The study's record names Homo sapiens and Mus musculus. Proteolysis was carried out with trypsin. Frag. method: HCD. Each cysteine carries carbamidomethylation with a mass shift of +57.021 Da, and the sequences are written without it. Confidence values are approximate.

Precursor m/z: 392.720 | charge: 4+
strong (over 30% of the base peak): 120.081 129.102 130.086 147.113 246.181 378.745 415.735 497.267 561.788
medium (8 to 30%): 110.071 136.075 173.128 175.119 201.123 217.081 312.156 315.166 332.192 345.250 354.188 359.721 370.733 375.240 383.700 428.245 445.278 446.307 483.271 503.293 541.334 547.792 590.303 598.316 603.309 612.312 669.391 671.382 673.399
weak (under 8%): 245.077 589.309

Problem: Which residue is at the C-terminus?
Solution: Residue: lysine (K).

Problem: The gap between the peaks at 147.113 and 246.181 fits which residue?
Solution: Observed 99.068, residue mass 99.068, matched to valine (V).

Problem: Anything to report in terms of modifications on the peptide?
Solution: No, there is none to report.

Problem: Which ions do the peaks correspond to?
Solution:
y(1)	147.113
y(2)	246.181
y(3)	345.250
y(3)(2+)	173.128
b(7)(2+)	415.735
b(8)(2+)	497.267
b(9)(2+)	561.788
b(10)(2+)	612.312
y(1)-H2O	129.102
y(1)-NH3	130.086
b(4)-H2O	428.245
b(10)-H2O(2+)	603.309
int. TV	201.123
imm. F	120.081
imm. Y	136.075

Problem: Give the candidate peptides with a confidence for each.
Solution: FRAALRDYETVVK (firm, 99%)

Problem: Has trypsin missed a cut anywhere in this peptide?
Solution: The sequence shows 2: after R2 and R6.

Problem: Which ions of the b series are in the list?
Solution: b7, b8, b9 and b10.

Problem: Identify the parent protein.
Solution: Serine/threonine-protein phosphatase 5 (PPP5C, P53041, Homo sapiens), residues 112 to 124 (not unique: other genes encoding it, 1).